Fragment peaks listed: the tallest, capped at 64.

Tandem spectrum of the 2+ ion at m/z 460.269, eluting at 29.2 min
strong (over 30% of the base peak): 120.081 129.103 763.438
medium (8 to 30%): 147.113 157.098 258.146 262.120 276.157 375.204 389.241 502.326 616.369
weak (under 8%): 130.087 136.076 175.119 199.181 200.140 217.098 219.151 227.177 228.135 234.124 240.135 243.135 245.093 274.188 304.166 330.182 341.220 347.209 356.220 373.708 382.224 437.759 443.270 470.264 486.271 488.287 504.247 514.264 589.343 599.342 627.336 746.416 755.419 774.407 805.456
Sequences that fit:
#1 GVFNIIEK - secure
Chemical formula: C43H70N10O12
Monoisotopic mass: 918.5175 Da
Intensity explained: 92%
Cleavages seen: 6 of 7
Protein match: Cytidylate kinase (cmk, Q6LZK1)
Location: 164-171
Protein's organism: Methanococcus maripaludis
Measured neutral mass: 918.523 Da
Residues whose order the peaks leave open: G1-V2
Peaks accounted for: y1 (147.11) | y2 (276.16) | y3 (389.24) | y4 (502.33) | y5 (616.37) | y6 (763.44) | y6++ (382.22) | b2 (157.10) | b3 (304.17) | y1-NH3 (130.09) | y2-H2O (258.15) | y5-NH3 (599.34) | y6-NH3 (746.42) | y6-NH3++ (373.71) | b5-NH3 (514.26) | b7-H2O (755.42) | a2 (129.10) | internal II-CO (199.18) | internal NI-CO (200.14) | internal II (227.18) | internal NI (228.14) | internal FN-CO (234.12) | internal IE (243.14) | internal FN (262.12) | internal NII (341.22) | internal IIE (356.22) | internal FNI (375.20) | internal NIIE (470.26) | internal FNII (488.29) | imm. F (120.08)

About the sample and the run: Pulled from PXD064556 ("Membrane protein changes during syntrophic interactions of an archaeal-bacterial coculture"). Species in the dataset: Nitratidesulfovibrio vulgaris str. Hildenborough and Methanococcus maripaludis S2. The digestion used trypsin. Instrument: Orbitrap Exploris 480 (fragmentation by HCD).